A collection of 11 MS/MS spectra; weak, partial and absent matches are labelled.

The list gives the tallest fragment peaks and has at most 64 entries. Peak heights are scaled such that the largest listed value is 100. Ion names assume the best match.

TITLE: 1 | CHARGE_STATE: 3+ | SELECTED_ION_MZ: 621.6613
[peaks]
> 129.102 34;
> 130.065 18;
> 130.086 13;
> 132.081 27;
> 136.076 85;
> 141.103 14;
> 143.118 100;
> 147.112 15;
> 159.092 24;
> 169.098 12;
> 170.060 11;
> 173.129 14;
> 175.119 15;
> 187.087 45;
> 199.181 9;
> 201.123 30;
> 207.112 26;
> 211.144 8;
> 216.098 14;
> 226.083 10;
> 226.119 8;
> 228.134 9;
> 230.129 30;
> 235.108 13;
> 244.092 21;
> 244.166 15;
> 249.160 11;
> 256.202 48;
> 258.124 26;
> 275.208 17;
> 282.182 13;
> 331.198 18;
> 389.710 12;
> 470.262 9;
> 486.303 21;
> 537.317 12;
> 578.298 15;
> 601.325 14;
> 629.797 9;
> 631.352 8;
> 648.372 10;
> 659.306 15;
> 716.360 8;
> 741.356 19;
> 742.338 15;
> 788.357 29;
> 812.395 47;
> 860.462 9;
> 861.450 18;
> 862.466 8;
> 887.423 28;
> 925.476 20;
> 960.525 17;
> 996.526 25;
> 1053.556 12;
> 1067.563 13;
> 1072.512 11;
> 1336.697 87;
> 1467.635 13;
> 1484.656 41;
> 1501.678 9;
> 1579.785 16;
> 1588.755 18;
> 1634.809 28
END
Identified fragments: 147.112 y1 +K; 275.208 y2 +K; 578.298 y5 +GMD; 741.356 y6 +Y; 812.395 y7 +A; 925.476 y8 +I; 996.526 y9 +A; 1067.563 y10 +A; 1336.697 y13 +PTA; 1579.785 y15 +NE; 1588.755 b15; 129.102 y1-H2O; 130.086 y1-NH3; 143.118 a1; 256.202 a2; 136.076 imm Y
ID: (+57.02)-IINEPTAAAIAYGMDKK (0.65) or anything else (0.35)

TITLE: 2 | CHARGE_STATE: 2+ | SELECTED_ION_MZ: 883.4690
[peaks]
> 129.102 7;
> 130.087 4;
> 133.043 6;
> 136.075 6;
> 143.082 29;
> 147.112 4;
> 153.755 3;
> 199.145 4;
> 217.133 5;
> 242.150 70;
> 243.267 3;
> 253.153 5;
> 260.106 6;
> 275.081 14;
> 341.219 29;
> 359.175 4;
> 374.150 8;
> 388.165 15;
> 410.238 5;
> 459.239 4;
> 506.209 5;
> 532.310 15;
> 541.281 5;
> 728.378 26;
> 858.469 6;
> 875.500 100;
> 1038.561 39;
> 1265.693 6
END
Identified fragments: 147.112 y1 +K; 532.310 y5; 875.500 y8 +PFV; 1038.561 y9 +Y; 1265.693 y11 +NL; 143.082 b1 +(+43.01)-V; 242.150 b2 +V; 341.219 b3 +V; 728.378 b6 +C(+57.02)NL; 129.102 y1-H2O; 130.087 y1-NH3; 858.469 y8-NH3; 199.145 int(VV); 260.106 int(VC(+57.02)); 275.081 int(C(+57.02)N); 359.175 int(VVC(+57.02)); 374.150 int(VC(+57.02)N); 388.165 int(C(+57.02)NL); 133.043 imm C(cam); 136.075 imm Y
ID: (+43.01)-VVVC(+57.02)NLYPFVNTVAK (0.85) or anything else (0.15)
Mods: carbamylation on the N-terminus and carbamidomethylation on C4
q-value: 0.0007

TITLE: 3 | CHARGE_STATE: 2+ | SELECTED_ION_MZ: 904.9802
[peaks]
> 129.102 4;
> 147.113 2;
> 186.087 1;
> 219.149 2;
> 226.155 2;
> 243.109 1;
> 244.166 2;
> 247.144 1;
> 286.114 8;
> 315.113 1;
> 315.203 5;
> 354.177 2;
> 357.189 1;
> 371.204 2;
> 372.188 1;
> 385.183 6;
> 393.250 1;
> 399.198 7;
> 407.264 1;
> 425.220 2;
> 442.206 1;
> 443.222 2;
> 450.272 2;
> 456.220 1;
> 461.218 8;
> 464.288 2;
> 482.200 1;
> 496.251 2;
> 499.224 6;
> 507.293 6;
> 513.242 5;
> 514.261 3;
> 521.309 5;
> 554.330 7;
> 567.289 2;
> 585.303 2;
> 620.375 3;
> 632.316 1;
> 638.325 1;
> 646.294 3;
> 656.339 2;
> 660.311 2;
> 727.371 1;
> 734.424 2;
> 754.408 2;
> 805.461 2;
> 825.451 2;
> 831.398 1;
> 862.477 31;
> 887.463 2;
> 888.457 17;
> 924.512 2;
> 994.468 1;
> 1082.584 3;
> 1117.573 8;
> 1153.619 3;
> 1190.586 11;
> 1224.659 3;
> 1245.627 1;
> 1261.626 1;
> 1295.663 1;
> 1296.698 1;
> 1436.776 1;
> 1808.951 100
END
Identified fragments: 315.203 y3 +PKA; 554.330 y6 +PAA; 754.408 y8 +AE; 825.451 y9 +A; 924.512 y10 +V; 1082.584 y12 +SA; 1153.619 y13 +A; 1224.659 y14 +A; 372.188 b5; 443.222 b6 +A; 514.261 b7 +A; 585.303 b8 +A; 656.339 b9 +A; 727.371 b10 +A; 354.177 b5-H2O; 425.220 b6-H2O; 496.251 b7-H2O; 567.289 b8-H2O; 638.325 b9-H2O; 1808.951 p
ID: SAAAAAAAAASAVAAEPAAPKA (0.90)
Mods: none
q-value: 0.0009

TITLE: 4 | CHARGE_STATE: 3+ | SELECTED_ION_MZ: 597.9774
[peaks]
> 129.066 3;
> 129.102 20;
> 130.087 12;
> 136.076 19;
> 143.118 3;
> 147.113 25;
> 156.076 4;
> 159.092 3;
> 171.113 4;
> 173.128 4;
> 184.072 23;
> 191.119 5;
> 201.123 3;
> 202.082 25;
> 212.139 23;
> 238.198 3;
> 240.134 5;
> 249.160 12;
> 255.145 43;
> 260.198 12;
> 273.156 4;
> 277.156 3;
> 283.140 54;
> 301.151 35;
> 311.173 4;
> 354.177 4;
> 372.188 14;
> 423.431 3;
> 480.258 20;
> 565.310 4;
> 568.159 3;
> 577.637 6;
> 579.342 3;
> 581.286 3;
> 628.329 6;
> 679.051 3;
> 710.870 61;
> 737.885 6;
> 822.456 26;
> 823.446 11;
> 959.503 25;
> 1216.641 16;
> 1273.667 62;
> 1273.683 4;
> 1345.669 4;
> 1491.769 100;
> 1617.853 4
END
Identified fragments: 147.113 y1 +K; 260.198 y2 +L; 579.342 y5 +AFT; 822.456 y7 +GW; 959.503 y8 +H; 480.258 y8²⁺; 565.310 y10²⁺ +GL; 1216.641 y11 +S; 1273.667 y12 +G; 710.870 y13²⁺ +F; 1491.769 y14 +A; 202.082 b2 +(+43.01)-GT; 301.151 b3 +V; 372.188 b4 +A; 129.102 y1-H2O; 130.087 y1-NH3; 628.329 y12-H2O²⁺; 737.885 y14-NH3²⁺; 184.072 b2-H2O; 283.140 b3-H2O; 354.177 b4-H2O; 273.156 a3; 143.118 int(VA-CO); 171.113 int(VA); 173.128 int(TV-CO); 201.123 int(TV); 159.092 imm W
ID: (+43.01)-GTVAFGSGLHGWAFTLK (0.85) or anything else (0.15)
Mods: carbamylation on the N-terminus
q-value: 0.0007

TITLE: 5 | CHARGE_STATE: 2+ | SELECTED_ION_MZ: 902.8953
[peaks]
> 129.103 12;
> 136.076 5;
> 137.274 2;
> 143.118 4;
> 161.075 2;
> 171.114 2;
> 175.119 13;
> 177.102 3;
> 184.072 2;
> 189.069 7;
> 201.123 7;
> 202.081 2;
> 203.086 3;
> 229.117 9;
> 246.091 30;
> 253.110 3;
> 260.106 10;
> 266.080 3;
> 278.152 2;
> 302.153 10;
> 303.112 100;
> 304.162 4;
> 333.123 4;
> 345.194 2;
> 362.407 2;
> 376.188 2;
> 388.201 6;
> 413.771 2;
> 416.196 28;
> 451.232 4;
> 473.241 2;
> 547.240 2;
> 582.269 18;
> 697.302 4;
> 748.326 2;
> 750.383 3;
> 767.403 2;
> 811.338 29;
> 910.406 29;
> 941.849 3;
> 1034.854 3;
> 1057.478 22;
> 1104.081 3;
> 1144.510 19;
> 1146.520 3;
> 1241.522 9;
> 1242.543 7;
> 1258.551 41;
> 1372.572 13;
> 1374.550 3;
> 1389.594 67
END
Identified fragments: 175.119 y1 +R; 304.162 y2 +E; 451.232 y3 +F; 582.269 y4 +M; 697.302 y5 +D; 811.338 y6 +N; 910.406 y7 +V; 1057.478 y8 +F; 1144.510 y9 +S; 1258.551 y10 +N; 1389.594 y11 +M; 246.091 b2 +(+43.01)-AM; 303.112 b3 +G; 416.196 b4 +I; 547.240 b5 +M; 1241.522 y10-NH3; 1372.572 y11-NH3; 388.201 a4; 143.118 int(GI-CO); 161.075 int(MG-CO); 171.114 int(GI); 184.072 int(NS-H2O); 189.069 int(MG); 202.081 int(NS); 302.153 int(MGI); 333.123 int(MNS)
ID: (+43.01)-AMGIMNSFVNDMFER (0.85) or anything else (0.15)
Mods: carbamylation on the N-terminus
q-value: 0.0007

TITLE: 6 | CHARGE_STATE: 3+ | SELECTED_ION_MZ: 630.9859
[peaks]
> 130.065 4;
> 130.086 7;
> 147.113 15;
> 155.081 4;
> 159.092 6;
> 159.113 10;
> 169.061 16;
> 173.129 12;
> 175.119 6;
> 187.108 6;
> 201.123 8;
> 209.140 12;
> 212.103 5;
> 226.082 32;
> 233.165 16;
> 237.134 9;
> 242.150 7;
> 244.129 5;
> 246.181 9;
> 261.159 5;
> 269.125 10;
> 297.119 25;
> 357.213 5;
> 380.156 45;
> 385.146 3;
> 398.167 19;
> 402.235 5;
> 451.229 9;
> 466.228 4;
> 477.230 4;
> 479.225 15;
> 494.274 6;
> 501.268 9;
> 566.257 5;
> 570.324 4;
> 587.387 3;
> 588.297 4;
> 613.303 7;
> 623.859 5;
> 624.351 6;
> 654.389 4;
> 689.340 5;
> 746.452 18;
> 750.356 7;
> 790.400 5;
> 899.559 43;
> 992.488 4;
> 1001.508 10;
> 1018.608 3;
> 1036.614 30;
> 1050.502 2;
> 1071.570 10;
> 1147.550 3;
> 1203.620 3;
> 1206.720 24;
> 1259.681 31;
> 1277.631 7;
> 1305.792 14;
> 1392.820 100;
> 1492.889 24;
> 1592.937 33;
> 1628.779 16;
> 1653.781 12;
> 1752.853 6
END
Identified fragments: 147.113 y1 +K; 466.228 y4 +FGD; 613.303 y5 +F; 750.356 y6 +H; 992.488 y8 +EI; 1653.781 y14; 1752.853 y15 +V; 237.134 b2 +HV; 566.257 b5 +EAE; 1277.631 b11; 1628.779 b14 +FFG; 130.086 y1-NH3; 244.129 y2-H2O; 209.140 a2
ID: HVEAEGFKEIHFFGDK selected as M+1 (0.85) or anything else (0.15)
Mods: none
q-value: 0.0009

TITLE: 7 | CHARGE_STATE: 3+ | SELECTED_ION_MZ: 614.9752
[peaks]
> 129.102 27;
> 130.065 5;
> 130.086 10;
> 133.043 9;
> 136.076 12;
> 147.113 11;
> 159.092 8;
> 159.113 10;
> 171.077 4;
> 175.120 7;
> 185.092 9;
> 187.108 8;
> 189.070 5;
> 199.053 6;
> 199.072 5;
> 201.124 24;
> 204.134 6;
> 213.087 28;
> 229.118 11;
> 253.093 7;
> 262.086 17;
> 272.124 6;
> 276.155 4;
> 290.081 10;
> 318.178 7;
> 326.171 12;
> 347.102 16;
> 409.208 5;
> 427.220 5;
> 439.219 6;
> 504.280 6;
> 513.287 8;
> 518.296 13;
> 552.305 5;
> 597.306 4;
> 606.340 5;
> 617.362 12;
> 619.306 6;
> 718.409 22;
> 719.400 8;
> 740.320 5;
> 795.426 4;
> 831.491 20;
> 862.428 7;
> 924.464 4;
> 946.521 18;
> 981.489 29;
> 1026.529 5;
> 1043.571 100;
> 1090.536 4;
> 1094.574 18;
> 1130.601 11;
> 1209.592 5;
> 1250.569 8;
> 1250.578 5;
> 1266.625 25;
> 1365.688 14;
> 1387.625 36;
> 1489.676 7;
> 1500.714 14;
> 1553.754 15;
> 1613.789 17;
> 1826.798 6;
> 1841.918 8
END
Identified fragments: 175.120 y1 +R; 504.280 y4 +ESI; 619.306 y5 +D; 862.428 y7 +DK; 1090.536 y9 +LD; 1250.569 y10 +C(+57.02); 1387.625 y11 +H; 1500.714 y12 +I; 1613.789 y13 +I; 229.118 b2 +DI; 201.124 a2; 1841.918 p; 133.043 imm C(cam)
ID: DIIIHC(+57.02)LDDKDESIR selected as M+1 (0.99)
Mods: carbamidomethylation on C6
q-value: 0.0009

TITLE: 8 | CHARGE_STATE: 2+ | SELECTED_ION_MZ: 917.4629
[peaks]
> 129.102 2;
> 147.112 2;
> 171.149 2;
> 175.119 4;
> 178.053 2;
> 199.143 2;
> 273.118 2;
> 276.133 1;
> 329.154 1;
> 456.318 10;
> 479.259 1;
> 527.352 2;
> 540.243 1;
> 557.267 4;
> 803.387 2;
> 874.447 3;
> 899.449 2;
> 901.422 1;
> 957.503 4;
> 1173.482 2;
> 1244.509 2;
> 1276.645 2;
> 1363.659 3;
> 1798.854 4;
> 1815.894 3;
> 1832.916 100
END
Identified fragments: 147.112 y1 +K; 456.318 y4 +PLV; 527.352 y5 +A; 1276.645 y11; 1363.659 y12 +S; 199.143 b2 +VV; 129.102 y1-H2O; 171.149 a2
ID: VVSNASC(+57.02)TTNC(+57.02)LAPLVK (0.90)
Mods: carbamidomethylation on C7 and carbamidomethylation on C11
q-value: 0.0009

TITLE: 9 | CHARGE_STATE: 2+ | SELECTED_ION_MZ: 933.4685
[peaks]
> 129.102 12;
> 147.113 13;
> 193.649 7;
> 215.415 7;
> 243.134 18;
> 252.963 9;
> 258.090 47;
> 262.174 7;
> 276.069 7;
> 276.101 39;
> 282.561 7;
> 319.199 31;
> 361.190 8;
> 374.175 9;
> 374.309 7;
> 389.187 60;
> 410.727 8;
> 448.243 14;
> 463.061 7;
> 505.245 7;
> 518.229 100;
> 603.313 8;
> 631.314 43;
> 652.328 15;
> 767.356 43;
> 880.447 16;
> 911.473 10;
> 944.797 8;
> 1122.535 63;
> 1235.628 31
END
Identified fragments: 147.113 y1 +K; 319.199 y3 +AT; 448.243 y4 +E; 652.328 y6 +GF; 767.356 y7 +D; 880.447 y8 +L; 1122.535 y10 +NQ; 1235.628 y11 +L; 276.101 b2 +(+43.01)-TM; 389.187 b3 +L; 518.229 b4 +E; 631.314 b5 +L; 129.102 y1-H2O; 258.090 b2-H2O; 361.190 a3; 243.134 int(LE); 374.175 int(MLE)
ID: (+43.01)-TMLELLNQLDGFEATK (0.90)
Mods: carbamylation on the N-terminus
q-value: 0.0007

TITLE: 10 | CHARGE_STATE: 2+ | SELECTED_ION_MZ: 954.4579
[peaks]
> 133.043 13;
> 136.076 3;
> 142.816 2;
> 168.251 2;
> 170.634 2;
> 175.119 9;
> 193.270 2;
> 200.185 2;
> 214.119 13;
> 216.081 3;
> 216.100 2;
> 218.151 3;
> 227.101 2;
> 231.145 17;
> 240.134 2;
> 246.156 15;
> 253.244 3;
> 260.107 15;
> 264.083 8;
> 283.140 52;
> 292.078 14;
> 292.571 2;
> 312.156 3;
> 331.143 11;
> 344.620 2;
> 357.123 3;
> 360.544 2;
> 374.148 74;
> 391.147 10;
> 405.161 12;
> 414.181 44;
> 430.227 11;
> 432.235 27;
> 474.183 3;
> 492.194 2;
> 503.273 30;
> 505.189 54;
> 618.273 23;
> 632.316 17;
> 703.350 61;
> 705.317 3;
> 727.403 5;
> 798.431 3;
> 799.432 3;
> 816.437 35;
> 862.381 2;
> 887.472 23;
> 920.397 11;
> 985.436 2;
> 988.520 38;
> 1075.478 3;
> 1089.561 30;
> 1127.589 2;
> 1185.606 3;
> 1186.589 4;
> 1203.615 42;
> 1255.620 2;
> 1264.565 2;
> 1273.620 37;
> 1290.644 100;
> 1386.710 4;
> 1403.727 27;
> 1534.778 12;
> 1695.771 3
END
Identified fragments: 175.119 y1 +R; 246.156 y2 +A; 432.235 y3 +W; 503.273 y4 +A; 632.316 y5 +E; 703.350 y6 +A; 816.437 y7 +I; 887.472 y8 +A; 988.520 y9 +T; 1089.561 y10 +T; 1203.615 y11 +N; 1290.644 y12 +S; 1403.727 y13 +L; 1534.778 y14 +M; 214.119 b2 +(+43.01)-AV; 374.148 b3 +C(+57.02); 505.189 b4 +M; 618.273 b5 +L; 920.397 b8 +SNT; 798.431 y7-H2O; 1185.606 y11-H2O; 1186.589 y11-NH3; 1273.620 y12-NH3; 1386.710 y13-NH3; 216.100 int(NT); 260.107 int(VC(+57.02)); 264.083 int(C(+57.02)M-CO); 292.078 int(C(+57.02)M); 391.147 int(VC(+57.02)M); 405.161 int(C(+57.02)ML); 492.194 int(C(+57.02)MLS); 133.043 imm C(cam)
ID: (+43.01)-AVC(+57.02)MLSNTTAIAEAWAR (0.85) or anything else (0.15)
Mods: carbamylation on the N-terminus and carbamidomethylation on C3
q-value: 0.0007

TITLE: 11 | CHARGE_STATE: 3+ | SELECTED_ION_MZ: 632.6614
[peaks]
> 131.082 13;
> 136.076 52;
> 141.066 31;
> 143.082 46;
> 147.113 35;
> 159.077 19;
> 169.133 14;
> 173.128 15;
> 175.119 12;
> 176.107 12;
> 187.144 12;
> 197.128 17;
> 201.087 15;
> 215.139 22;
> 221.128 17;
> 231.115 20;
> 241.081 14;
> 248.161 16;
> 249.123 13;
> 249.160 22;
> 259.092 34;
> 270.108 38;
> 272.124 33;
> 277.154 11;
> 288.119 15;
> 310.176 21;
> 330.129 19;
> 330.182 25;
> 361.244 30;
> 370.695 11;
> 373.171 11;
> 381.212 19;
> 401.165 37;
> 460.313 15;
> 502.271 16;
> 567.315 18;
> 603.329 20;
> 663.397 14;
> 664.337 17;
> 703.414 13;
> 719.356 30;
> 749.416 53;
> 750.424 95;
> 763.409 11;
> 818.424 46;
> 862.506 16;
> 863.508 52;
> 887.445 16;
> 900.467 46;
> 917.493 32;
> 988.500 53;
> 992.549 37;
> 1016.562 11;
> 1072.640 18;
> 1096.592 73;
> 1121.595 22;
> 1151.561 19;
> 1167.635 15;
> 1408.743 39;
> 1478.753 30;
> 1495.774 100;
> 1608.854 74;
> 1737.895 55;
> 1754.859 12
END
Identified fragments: 147.113 y1 +K; 310.176 y2 +Y; 381.212 y3 +A; 567.315 y5 +SV; 1408.743 y12; 1495.774 y13 +S; 1608.854 y14 +L; 1737.895 y15 +E; 159.077 b2 +GT; 288.119 b3 +E; 1478.753 y13-NH3; 141.066 b2-H2O; 270.108 b3-H2O; 131.082 a2; 136.076 imm Y
ID: GTELSTEDRNLLSVAYK (0.99)
Mods: none
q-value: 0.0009

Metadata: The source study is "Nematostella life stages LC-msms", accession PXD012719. The origin of the sample is Nematostella vectensis. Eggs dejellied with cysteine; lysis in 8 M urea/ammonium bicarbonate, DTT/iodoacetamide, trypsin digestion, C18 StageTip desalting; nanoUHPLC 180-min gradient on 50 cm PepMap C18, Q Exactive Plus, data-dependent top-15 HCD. For digestion, trypsin was used. Multiply charged fragments may be listed at their singly charged m/z, since the data were charge-deconvoluted.